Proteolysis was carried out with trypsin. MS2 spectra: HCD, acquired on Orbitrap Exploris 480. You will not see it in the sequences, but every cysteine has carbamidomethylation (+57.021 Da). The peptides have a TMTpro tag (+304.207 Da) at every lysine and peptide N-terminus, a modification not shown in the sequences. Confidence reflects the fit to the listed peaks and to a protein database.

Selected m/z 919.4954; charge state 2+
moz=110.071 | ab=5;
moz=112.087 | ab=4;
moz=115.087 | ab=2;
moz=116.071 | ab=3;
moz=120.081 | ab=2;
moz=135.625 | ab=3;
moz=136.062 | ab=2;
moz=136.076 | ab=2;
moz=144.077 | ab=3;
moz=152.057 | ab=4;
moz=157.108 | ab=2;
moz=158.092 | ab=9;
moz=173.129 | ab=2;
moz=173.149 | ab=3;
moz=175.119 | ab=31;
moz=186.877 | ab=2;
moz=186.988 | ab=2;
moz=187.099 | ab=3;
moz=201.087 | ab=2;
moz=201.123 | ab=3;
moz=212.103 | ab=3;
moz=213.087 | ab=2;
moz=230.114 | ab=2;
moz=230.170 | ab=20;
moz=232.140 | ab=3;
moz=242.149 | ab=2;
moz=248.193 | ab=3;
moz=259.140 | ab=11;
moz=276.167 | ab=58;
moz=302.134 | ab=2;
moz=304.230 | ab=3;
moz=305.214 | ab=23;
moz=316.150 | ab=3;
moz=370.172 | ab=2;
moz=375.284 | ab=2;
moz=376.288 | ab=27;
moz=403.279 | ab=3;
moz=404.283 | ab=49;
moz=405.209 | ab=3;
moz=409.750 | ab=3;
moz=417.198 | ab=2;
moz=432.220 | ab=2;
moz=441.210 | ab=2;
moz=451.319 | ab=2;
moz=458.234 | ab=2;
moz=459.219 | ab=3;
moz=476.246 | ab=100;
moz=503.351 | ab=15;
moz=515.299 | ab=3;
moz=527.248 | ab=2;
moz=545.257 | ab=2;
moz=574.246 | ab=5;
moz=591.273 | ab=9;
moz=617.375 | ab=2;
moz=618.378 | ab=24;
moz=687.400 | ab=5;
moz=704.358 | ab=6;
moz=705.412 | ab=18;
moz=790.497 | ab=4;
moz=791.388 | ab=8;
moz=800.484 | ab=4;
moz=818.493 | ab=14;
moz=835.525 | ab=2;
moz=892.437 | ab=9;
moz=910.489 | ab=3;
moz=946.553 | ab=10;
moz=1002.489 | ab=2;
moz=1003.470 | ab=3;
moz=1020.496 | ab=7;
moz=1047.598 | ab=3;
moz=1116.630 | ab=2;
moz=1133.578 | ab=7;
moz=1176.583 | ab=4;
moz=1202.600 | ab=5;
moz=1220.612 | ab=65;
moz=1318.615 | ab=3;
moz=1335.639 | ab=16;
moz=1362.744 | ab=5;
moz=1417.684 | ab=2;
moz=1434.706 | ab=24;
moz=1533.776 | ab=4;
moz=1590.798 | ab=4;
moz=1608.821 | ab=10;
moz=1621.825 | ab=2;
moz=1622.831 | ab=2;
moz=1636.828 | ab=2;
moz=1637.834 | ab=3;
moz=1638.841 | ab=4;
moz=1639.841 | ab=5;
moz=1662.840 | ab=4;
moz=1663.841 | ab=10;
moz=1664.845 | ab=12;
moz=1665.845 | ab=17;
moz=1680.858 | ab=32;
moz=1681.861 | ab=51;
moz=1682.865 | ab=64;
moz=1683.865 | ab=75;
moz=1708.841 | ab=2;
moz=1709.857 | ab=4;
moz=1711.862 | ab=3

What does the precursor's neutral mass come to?
1836.976 Da, i.e. (m/z − 1.00728) × 2.

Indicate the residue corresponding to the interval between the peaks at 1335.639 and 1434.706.
Measured gap 99.067 versus residue mass 99.068: a match to valine (V).

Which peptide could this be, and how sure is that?
* VVDSLQTSLDAETR - almost certain, 99%

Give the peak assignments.
476.246 is y4 | 1220.612 is y11 | 276.167 is y2 | 404.283 is b1 | 175.119 is y1 | 376.288 is a1 | 618.378 is b3 | 1434.706 is y13 | 305.214 is whole tag | 705.412 is b4 | 1335.639 is y12 | 503.351 is b2 | 818.493 is b5 | 259.140 is y2-NH3 | 946.553 is b6 | 892.437 is y8 | 591.273 is y5 | 158.092 is y1-NH3 | 791.388 is y7 | 1133.578 is y10 | 1020.496 is y9 | 704.358 is y6 | 1202.600 is y11-H2O | 1362.744 is b10 | 687.400 is b4-H2O | 574.246 is y5-NH3 | 112.087 is imm. R-NH3 | 790.497 is a5 | 800.484 is b5-H2O | 1003.470 is y9-NH3 | 910.489 is precursor-H2O^2+ | 316.150 is int DSL | 1047.598 is b7 | 405.209 is y3 | 459.219 is y4-NH3 | 212.103 is int QT-H2O | 1318.615 is y12-NH3 | 201.123 is int SL | 1116.630 is b8-H2O | 302.134 is int VDS | 242.149 is int LQ | 1002.489 is y9-H2O | 173.129 is int SL-CO | 417.198 is int TSLD | 458.234 is y4-H2O | 230.114 is int QT | 201.087 is int AE | 157.108 is y1-H2O | 1417.684 is y13-NH3

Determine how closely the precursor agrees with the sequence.
Compared with the calculated m/z (919.4950), the error amounts to +0.5 ppm.

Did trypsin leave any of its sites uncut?
Count: 0.